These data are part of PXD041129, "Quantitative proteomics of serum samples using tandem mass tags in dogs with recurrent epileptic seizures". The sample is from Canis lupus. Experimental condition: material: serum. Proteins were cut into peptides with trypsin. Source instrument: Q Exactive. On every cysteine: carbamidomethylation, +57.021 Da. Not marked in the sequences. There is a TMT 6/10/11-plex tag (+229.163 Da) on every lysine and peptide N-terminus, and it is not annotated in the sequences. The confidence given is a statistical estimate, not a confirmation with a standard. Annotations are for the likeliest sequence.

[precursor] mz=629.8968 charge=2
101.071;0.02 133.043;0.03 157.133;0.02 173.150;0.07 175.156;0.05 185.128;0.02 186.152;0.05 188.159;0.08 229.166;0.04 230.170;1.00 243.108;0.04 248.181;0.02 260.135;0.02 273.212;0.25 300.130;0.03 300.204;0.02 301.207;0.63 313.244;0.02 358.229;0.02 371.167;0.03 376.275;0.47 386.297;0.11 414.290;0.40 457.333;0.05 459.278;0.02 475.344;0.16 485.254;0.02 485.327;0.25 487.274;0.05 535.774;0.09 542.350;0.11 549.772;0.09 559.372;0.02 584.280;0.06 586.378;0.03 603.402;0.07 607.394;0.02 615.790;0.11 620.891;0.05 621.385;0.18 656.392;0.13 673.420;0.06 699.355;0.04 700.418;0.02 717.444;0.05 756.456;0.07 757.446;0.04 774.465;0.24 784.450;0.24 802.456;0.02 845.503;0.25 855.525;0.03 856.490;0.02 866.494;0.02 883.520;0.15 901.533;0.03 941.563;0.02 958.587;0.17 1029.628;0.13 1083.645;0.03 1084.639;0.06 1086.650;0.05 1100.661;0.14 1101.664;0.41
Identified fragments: 101.07 is immonium Q | 157.13 is int(LA-CO) | 185.13 is int(LA) | 230.17 is cleaved tag | 243.11 is int(NQ) | 273.21 is a1 | 300.13 is int(GNQ) | 301.21 is b1 | 371.17 is int(AGNQ) | 376.28 is y1 | 386.30 is a2 | 414.29 is b2 | 457.33 is a3 | 475.34 is y2 | 485.33 is b3 | 542.35 is b4 | 586.38 is y3-NH3 | 603.40 is y3 | 620.89 is precursor-H2O^2+ | 621.39 is precursor-NH3^2+ | 656.39 is b5 | 700.42 is y4-NH3 | 717.44 is y4 | 756.46 is a6 | 757.45 is y5-NH3 | 774.47 is y5 | 784.45 is b6 | 845.50 is y6 | 855.53 is a7 | 866.49 is b7-NH3 | 883.52 is b7 | 941.56 is y7-NH3 | 958.59 is y7
Likeliest peptide: ALAGNQVK - near certain, 99%
Mods: only the fixed ones | Molecular formula: C50[13C]8H101N13[15N]2O15 | Calculated mass: 1257.7811 Da | Precursor error: -1.6 ppm | Explained intensity: 74% | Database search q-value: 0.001 | Observed mass: 1257.779 Da